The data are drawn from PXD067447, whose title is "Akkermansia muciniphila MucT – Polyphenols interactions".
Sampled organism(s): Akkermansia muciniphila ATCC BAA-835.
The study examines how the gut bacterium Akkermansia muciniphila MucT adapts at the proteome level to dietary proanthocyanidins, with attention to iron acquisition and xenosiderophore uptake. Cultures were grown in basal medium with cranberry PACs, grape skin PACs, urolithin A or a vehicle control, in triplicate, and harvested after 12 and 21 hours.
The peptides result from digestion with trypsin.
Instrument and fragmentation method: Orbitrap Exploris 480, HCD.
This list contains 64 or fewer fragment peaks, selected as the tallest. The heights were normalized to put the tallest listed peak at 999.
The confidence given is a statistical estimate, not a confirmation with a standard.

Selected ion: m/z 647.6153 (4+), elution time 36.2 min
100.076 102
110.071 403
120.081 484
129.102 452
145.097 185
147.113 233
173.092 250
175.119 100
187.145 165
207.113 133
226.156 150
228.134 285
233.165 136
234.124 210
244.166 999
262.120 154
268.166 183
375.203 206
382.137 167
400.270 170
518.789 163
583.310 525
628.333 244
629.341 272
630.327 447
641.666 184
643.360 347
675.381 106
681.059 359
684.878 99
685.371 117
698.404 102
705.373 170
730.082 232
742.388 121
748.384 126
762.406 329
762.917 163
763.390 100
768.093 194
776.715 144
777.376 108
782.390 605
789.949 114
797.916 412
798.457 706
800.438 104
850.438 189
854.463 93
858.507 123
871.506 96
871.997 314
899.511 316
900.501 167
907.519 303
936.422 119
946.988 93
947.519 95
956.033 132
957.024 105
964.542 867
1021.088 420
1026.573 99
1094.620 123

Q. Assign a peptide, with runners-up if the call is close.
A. ATLNFLNAFPEEIRLRGEKLQK
Assignment confidence: very strong
Other possibilities: none close

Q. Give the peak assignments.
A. {"964.542": "y16 2+", "798.457": "y13 2+", "120.081": "imm(F)", "129.102": "y1-H2O", "1021.088": "y17 2+", "681.059": "y17 3+", "643.360": "y16 3+", "871.997": "y14 2+", "907.519": "y15 2+", "629.341": "b16 3+", "173.092": "b2", "147.113": "y1", "730.082": "y18 3+", "375.203": "internal LNF", "768.093": "y19 3+", "145.097": "a2", "268.166": "b3-H2O", "956.033": "y16-NH3 2+", "858.507": "y7", "1094.620": "y18 2+", "789.949": "y13-NH3 2+"}

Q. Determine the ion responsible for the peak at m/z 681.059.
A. m/z 681.059: y17 3+, the last 17 residues (LNAFPEEIRLRGEKLQK), charge 3+.